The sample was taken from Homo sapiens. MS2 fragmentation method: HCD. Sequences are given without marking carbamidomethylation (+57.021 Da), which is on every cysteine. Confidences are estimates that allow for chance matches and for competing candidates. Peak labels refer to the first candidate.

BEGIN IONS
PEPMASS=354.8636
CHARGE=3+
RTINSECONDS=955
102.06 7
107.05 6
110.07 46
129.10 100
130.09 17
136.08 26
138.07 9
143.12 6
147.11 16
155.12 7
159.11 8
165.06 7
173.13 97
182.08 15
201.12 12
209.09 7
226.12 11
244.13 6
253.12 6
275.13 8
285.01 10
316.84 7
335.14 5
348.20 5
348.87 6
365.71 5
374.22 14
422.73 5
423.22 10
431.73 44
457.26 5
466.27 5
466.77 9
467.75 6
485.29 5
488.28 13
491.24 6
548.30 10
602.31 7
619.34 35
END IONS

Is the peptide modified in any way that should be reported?
None.

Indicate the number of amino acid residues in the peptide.
9 residues long.

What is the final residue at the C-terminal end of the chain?
Lysine, i.e. K.

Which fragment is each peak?
129.10 y1-H2O+
173.13 a2+
431.73 y7++
619.34 y5+
130.09 y1-NH3+
147.11 y1+
374.22 y6++
488.28 y8++
201.12 b2+
548.30 y4+
423.22 y7-NH3++
602.31 y5-NH3+
244.13 y2-NH3+
422.73 y7-H2O++
365.71 y6-NH3++

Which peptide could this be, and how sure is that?
SLDKAMRNK
Assignment confidence: near certain, 99%
Other candidates: none close